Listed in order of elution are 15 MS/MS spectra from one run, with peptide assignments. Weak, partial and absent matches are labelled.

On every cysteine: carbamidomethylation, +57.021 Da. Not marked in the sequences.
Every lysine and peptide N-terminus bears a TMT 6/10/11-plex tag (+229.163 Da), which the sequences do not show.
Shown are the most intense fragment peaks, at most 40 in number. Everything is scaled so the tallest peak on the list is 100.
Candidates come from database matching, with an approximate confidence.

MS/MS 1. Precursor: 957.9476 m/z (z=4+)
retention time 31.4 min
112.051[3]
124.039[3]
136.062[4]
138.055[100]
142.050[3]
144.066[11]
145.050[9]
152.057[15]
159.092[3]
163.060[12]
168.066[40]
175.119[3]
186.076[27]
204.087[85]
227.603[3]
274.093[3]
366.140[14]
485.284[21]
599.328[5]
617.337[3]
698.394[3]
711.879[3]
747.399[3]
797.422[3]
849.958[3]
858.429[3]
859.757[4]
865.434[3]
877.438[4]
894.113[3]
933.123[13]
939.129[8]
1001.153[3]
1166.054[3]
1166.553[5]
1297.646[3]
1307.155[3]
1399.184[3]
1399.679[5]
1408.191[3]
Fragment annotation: no assignments
Hits: not identified

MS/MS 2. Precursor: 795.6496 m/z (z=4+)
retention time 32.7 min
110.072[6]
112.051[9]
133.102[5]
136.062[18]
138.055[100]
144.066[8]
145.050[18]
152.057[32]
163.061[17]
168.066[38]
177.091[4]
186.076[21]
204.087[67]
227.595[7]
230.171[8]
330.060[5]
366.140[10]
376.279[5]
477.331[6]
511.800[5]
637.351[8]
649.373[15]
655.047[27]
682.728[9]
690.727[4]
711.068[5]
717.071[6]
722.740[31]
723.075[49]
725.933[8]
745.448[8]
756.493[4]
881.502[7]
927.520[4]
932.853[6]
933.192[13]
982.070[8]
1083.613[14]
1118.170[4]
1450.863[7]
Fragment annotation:
m/z 110.072: immonium H
m/z 138.055: ox HexNAc fragment
m/z 144.066: ox HexNAc fragment
m/z 168.066: ox HexNAc-2H2O
m/z 186.076: ox HexNAc-H2O
m/z 204.087: ox HexNAc
m/z 230.171: tag ion
m/z 366.140: ox HexHexNAc
m/z 376.279: y(1)
m/z 477.331: y(2)
m/z 511.800: b(7)++
m/z 637.351: b(10)++
m/z 655.047: Y0+++
m/z 722.740: Y1+++
m/z 723.075: Y1+++ M+1
m/z 756.493: b(5)
m/z 982.070: Y0++
m/z 1083.613: Y1++
Hits: {"VSQVLHEGGHNVTK with an N-glycan of about 1216 Da, composition not settled": 0.90}

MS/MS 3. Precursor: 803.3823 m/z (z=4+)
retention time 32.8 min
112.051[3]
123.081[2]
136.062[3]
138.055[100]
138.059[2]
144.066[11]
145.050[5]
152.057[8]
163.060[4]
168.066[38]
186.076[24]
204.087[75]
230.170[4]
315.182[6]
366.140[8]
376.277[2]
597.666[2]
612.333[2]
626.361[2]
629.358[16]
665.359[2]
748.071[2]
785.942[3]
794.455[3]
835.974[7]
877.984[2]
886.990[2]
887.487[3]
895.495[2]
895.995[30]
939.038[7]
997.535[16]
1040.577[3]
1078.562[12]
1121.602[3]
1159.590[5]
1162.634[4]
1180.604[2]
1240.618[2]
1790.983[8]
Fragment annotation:
m/z 138.055: ox HexNAc fragment
m/z 144.066: ox HexNAc fragment
m/z 168.066: ox HexNAc-2H2O
m/z 186.076: ox HexNAc-H2O
m/z 204.087: ox HexNAc
m/z 230.170: tag ion
m/z 315.182: b(3)++
m/z 366.140: ox HexHexNAc
m/z 376.277: y(1)
m/z 597.666: Y1+++
m/z 612.333: b(3)-NH3
m/z 629.358: b(3)
m/z 665.359: Y2+++
m/z 794.455: Y0++
m/z 895.495: b(6)-NH3
m/z 895.995: Y1++
m/z 997.535: Y2++
m/z 1078.562: Y3++
m/z 1159.590: Y4++
m/z 1240.618: Y5++
m/z 1790.983: Y1
Hits: {"RQDPVSWNK with an N-glycan of about 1623 Da, composition not settled": 0.90}

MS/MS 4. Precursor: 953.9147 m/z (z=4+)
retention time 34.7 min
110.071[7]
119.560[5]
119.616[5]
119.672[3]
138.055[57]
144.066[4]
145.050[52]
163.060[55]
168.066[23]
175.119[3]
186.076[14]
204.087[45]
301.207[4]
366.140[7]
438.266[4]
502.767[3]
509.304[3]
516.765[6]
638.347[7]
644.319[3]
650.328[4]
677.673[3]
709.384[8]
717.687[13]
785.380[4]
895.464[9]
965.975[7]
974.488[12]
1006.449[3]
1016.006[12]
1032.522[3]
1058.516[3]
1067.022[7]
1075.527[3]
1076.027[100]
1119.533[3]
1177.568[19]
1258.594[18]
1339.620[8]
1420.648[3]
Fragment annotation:
m/z 110.071: immonium H
m/z 138.055: ox HexNAc fragment
m/z 144.066: ox HexNAc fragment
m/z 168.066: ox HexNAc-2H2O
m/z 175.119: y(1)
m/z 186.076: ox HexNAc-H2O
m/z 204.087: ox HexNAc
m/z 301.207: b(1)
m/z 366.140: ox HexHexNAc
m/z 438.266: b(2)
m/z 509.304: b(3)
m/z 516.765: b(7)++
m/z 638.347: b(4)
m/z 709.384: b(5)
m/z 717.687: Y1+++
m/z 785.380: Y2+++
m/z 895.464: b(6)
m/z 974.488: Y0++
m/z 1032.522: b(7)
m/z 1076.027: Y1++
m/z 1177.568: Y2++
m/z 1258.594: Y3++
m/z 1339.620: Y4++
m/z 1420.648: Y5++
Hits: {"AHAEAWHLYNSTYR plus an N-glycan near 1865 Da; its composition is open": 0.90}

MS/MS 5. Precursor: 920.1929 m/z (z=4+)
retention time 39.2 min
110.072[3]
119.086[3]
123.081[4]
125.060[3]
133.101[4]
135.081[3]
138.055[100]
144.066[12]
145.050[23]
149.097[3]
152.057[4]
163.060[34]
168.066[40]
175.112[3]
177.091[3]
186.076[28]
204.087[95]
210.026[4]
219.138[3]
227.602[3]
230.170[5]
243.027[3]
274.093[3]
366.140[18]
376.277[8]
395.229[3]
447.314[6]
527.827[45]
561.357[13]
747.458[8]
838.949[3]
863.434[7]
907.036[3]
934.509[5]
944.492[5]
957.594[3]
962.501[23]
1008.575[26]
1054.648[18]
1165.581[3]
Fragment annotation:
m/z 138.055: ox HexNAc fragment
m/z 144.066: ox HexNAc fragment
m/z 168.066: ox HexNAc-2H2O
m/z 186.076: ox HexNAc-H2O
m/z 204.087: ox HexNAc
m/z 230.170: tag ion
m/z 366.140: ox HexHexNAc
m/z 376.277: y(1)
m/z 395.229: internal PPIS
m/z 447.314: y(2)
m/z 527.827: y(8)++
m/z 561.357: y(3)
m/z 747.458: y(5)
m/z 907.036: Y0++
m/z 957.594: y(7)
m/z 1008.575: Y1++
m/z 1054.648: y(8)
Hits: {"AANSSVPPISVNAK carrying about 1865 Da of N-glycan of unsettled composition": 0.90}

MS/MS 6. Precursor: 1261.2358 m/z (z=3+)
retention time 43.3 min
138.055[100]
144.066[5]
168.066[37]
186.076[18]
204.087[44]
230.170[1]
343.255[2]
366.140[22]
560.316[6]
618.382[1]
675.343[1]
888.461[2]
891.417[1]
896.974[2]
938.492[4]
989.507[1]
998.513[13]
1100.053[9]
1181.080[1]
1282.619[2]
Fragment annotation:
m/z 138.055: ox HexNAc fragment
m/z 144.066: ox HexNAc fragment
m/z 168.066: ox HexNAc-2H2O
m/z 186.076: ox HexNAc-H2O
m/z 204.087: ox HexNAc
m/z 230.170: tag ion
m/z 343.255: b(1)
m/z 366.140: ox HexHexNAc
m/z 560.316: y(6)
m/z 618.382: b(3)
m/z 675.343: y(7)
m/z 891.417: y(9)
m/z 896.974: Y0++
m/z 998.513: Y1++
m/z 1100.053: Y2++
m/z 1181.080: Y3++
Hits: {"IFQANVSEDAAVGSR, glycosylated (about 1988 Da of glycan, composition uncertain), taking the precursor as the M+1 isotope peak": 0.90}

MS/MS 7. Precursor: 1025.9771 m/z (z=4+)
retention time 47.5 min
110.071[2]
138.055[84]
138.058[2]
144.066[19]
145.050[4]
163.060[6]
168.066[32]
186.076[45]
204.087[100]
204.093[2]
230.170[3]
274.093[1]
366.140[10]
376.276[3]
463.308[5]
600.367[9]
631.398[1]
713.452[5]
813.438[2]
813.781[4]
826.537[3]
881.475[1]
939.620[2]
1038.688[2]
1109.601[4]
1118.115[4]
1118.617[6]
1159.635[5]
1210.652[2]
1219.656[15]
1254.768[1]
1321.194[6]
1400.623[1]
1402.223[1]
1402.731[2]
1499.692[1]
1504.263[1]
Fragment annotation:
m/z 110.071: immonium H
m/z 138.055: ox HexNAc fragment
m/z 144.066: ox HexNAc fragment
m/z 168.066: ox HexNAc-2H2O
m/z 186.076: ox HexNAc-H2O
m/z 204.087: ox HexNAc
m/z 230.170: tag ion
m/z 366.140: ox HexHexNAc
m/z 376.276: y(1)
m/z 463.308: y(2)
m/z 600.367: y(3)
m/z 713.452: y(4)
m/z 813.438: Y1+++
m/z 826.537: y(5)
m/z 939.620: y(6)
m/z 1038.688: y(7)
m/z 1118.115: Y0++
m/z 1118.617: Y0++ M+1
m/z 1219.656: Y1++
m/z 1254.768: y(9)
m/z 1321.194: Y2++
m/z 1402.223: Y3++
m/z 1402.731: Y3++ M+1
Hits: {"FTCN(+1864.63)QTTDVIIIHSK via the M+1 peak": 0.90}
PTMs: an N-glycan of composition HexNAc2Hex9 on N4
Monoisotopic mass: 4098.8476 Da
Explained intensity: 91%
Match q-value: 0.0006
Organism: Mus musculus

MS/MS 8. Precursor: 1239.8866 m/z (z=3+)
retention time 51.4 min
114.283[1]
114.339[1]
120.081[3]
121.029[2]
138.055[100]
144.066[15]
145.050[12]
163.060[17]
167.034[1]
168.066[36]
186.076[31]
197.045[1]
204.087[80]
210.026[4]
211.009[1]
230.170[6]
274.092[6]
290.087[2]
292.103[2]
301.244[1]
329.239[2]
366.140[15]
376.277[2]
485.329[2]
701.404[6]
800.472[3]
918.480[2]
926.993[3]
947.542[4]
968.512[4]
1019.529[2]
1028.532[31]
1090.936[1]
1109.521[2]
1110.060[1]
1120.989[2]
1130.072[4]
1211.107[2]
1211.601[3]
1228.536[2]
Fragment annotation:
m/z 120.081: immonium F
m/z 138.055: ox HexNAc fragment
m/z 144.066: ox HexNAc fragment
m/z 168.066: ox HexNAc-2H2O
m/z 186.076: ox HexNAc-H2O
m/z 204.087: ox HexNAc
m/z 230.170: tag ion
m/z 301.244: a(1)
m/z 329.239: b(1)
m/z 366.140: ox HexHexNAc
m/z 485.329: b(3)
m/z 701.404: b(5)
m/z 800.472: b(6)
m/z 926.993: Y0++
m/z 947.542: b(7)
m/z 1028.532: Y1++
m/z 1130.072: Y2++
m/z 1211.107: Y3++
m/z 1211.601: Y3++ M+1
Hits: {"VGVTDVFPNGTQFSR with an N-glycan of about 1865 Da, composition not settled": 0.90}

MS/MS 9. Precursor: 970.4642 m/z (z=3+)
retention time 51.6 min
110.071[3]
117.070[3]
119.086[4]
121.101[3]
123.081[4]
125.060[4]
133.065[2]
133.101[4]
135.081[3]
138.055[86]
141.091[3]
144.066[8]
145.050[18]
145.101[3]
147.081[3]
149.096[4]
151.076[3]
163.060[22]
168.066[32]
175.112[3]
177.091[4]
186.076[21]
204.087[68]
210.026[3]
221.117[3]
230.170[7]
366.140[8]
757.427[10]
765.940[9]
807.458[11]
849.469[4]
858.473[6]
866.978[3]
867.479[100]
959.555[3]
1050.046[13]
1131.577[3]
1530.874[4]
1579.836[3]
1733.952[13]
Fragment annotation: no assignments
Hits: no confident match

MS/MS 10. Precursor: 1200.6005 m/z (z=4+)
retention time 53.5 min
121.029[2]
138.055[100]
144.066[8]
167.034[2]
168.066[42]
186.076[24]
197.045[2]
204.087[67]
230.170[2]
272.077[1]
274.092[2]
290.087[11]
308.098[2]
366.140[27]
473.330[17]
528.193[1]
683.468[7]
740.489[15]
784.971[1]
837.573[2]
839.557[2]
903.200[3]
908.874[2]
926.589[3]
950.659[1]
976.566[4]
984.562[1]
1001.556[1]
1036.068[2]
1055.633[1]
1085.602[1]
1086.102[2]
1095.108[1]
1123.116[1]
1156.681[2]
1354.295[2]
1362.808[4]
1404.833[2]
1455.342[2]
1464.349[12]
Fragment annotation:
m/z 138.055: ox HexNAc fragment
m/z 144.066: ox HexNAc fragment
m/z 168.066: ox HexNAc-2H2O
m/z 186.076: ox HexNAc-H2O
m/z 204.087: ox HexNAc
m/z 230.170: tag ion
m/z 290.087: ox NeuGc-H2O
m/z 308.098: ox NeuGc
m/z 366.140: ox HexHexNAc
m/z 473.330: y(2)
m/z 528.193: ox Hex2HexNAc
m/z 683.468: y(4)
m/z 740.489: y(5)
m/z 784.971: b(9)++
m/z 837.573: b(3)
m/z 839.557: y(6)
m/z 908.874: Y0+++
m/z 926.589: y(7)
m/z 950.659: b(4)
m/z 976.566: Y1+++
m/z 984.562: b(13)-NH3++
m/z 1055.633: y(8)
m/z 1156.681: y(9)
m/z 1362.808: Y0++
m/z 1464.349: Y1++
Hits: {"KLHINYNNLTESVGPLPK with an N-glycan of about 2075 Da, composition not settled": 0.90}

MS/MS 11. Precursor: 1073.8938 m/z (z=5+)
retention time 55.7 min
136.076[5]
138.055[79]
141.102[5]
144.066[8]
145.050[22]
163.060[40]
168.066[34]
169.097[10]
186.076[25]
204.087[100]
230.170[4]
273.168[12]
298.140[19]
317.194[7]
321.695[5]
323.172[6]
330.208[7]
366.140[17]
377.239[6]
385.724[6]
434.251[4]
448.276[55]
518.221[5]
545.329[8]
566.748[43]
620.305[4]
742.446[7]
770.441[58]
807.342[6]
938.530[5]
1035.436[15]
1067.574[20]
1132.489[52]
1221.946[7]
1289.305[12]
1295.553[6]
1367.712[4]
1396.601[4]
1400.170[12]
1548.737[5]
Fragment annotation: no assignments
Hits: not identified

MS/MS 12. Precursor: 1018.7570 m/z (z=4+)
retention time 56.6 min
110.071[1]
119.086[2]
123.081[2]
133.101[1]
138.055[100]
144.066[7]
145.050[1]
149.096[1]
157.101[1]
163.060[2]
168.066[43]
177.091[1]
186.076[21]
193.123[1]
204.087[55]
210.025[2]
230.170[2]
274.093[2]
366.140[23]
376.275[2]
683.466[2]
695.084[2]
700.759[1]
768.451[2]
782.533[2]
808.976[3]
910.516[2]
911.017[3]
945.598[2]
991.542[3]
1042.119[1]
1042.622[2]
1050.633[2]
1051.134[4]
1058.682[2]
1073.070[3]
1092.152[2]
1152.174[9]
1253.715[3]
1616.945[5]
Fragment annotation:
m/z 110.071: immonium H
m/z 138.055: ox HexNAc fragment
m/z 144.066: ox HexNAc fragment
m/z 168.066: ox HexNAc-2H2O
m/z 186.076: ox HexNAc-H2O
m/z 204.087: ox HexNAc
m/z 230.170: tag ion
m/z 366.140: ox HexHexNAc
m/z 376.275: y(1)
m/z 683.466: b(4)
m/z 700.759: Y0+++
m/z 768.451: Y1+++
m/z 782.533: b(5)
m/z 945.598: b(6)
m/z 1050.633: Y0++
m/z 1051.134: Y0++ M+1
m/z 1058.682: b(7)
m/z 1152.174: Y1++
m/z 1253.715: Y2++
Hits: {"LLQVVYLHSNNITK with an N-glycan of about 1972 Da, composition not settled": 0.90}

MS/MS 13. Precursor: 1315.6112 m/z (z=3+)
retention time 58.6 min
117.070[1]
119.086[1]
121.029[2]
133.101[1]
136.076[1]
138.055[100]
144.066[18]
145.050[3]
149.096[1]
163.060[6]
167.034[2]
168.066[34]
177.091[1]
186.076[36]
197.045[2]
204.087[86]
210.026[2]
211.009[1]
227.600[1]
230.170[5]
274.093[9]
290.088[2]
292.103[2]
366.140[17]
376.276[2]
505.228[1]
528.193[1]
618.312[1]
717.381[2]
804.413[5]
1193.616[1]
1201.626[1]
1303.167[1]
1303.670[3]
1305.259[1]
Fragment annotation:
m/z 136.076: immonium Y
m/z 138.055: ox HexNAc fragment
m/z 144.066: ox HexNAc fragment
m/z 168.066: ox HexNAc-2H2O
m/z 186.076: ox HexNAc-H2O
m/z 204.087: ox HexNAc
m/z 230.170: tag ion
m/z 366.140: ox HexHexNAc
m/z 505.228: b(2)
m/z 528.193: ox Hex2HexNAc
m/z 618.312: b(3)
m/z 717.381: b(4)
m/z 804.413: b(5)
m/z 1201.626: Y0++
m/z 1303.167: Y1++
m/z 1303.670: Y1++ M+1
Hits: {"DCLVSPPFSYNGTYKPV carrying about 1541 Da of N-glycan of unsettled composition, taking the precursor as the M+2 isotope peak": 0.90}

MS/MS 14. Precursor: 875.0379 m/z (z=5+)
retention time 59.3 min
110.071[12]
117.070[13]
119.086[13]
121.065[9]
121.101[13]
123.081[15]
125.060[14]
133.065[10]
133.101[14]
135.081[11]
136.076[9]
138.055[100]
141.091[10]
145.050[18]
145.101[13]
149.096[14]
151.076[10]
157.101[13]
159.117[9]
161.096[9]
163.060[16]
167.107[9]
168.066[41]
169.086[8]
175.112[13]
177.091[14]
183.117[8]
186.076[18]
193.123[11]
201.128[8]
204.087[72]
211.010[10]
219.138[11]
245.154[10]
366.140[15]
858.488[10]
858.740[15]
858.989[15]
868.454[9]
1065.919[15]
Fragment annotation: no assignments
Hits: no confident match

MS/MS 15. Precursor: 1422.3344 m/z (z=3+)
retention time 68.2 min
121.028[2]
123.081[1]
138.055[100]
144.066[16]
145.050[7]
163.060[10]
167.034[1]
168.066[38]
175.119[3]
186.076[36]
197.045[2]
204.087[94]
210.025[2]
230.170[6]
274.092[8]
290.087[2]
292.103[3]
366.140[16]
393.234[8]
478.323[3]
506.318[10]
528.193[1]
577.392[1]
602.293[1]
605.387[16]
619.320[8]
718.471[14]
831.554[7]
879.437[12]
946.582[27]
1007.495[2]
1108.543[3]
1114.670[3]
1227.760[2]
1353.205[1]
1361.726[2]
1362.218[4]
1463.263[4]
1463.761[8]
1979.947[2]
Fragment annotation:
m/z 138.055: ox HexNAc fragment
m/z 144.066: ox HexNAc fragment
m/z 168.066: ox HexNAc-2H2O
m/z 175.119: y(1)
m/z 186.076: ox HexNAc-H2O
m/z 204.087: ox HexNAc
m/z 230.170: tag ion
m/z 366.140: ox HexHexNAc
m/z 393.234: b(1)
m/z 478.323: a(2)
m/z 506.318: b(2)
m/z 528.193: ox Hex2HexNAc
m/z 577.392: a(3)
m/z 602.293: y(5)-NH3
m/z 605.387: b(3)
m/z 619.320: y(5)
m/z 718.471: b(4)
m/z 831.554: b(5)
m/z 879.437: y(7)
m/z 946.582: b(6)
m/z 1007.495: y(8)
m/z 1108.543: y(9)
m/z 1114.670: b(8)
m/z 1227.760: b(9)
m/z 1361.726: Y0++
m/z 1362.218: Y0++ M+1
m/z 1463.263: Y1++
m/z 1463.761: Y1++ M+1
Hits: {"YIVILDPAISGNETQPYPAFER carrying about 1541 Da of N-glycan of unsettled composition, taking the precursor as the M+2 isotope peak": 0.90}

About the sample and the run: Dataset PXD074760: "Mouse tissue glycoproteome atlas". Organism of origin: Mus musculus. Sample details: strain: C57BL/6N; material: small intestine; extract: glycopeptide enriched (ZIC-HILIC); sex: 5 male and 5 female mice plus pooled reference in one TMT set. Proteolysis was carried out with trypsin. Run on Orbitrap Exploris 240, fragmented with HCD.